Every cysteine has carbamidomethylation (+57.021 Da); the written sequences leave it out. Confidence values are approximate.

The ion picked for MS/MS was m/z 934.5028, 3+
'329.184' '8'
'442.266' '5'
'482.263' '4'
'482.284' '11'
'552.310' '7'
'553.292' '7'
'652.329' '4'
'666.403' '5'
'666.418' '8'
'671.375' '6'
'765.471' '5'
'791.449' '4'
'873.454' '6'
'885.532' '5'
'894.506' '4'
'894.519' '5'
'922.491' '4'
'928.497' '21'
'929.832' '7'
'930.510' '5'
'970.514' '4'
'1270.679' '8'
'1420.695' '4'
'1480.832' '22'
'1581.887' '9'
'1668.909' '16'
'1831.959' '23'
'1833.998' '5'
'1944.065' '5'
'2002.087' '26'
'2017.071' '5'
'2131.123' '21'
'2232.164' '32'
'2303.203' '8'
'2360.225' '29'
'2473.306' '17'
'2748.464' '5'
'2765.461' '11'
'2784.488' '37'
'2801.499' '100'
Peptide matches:
  QSLLGATEGLYSTPITFQEVIAGHLR (very high)
Modified residues: none | Formula: C126H201N33O39 | Monoisotopic mass: 2800.4759 Da | Precursor error: +3.8 ppm | Share of listed intensity explained: 78% | Bond coverage: 15 of 25
Peak assignments:
329.184: b3
442.266: b4
482.263: b5-NH3
482.284: y4
552.310: b6-H2O
553.292: b6-NH3
666.403: y6
671.375: b7
765.471: y7
791.449: y14++
894.519: y8
928.497: prec-H2O+++
970.514: b10
1270.679: y11
1480.832: y13
1581.887: y14
1668.909: y15
1831.959: y16
2002.087: y18
2131.123: y19
2232.164: y20
2303.203: y21
2360.225: y22
2473.306: y23
2801.499: prec

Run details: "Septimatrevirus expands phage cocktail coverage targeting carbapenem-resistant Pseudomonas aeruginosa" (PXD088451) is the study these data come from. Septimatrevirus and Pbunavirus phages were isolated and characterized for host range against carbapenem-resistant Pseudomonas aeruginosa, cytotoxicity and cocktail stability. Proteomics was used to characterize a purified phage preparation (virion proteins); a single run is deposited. Cleaved with trypsin. Mass spectrometer: timsTOF HT.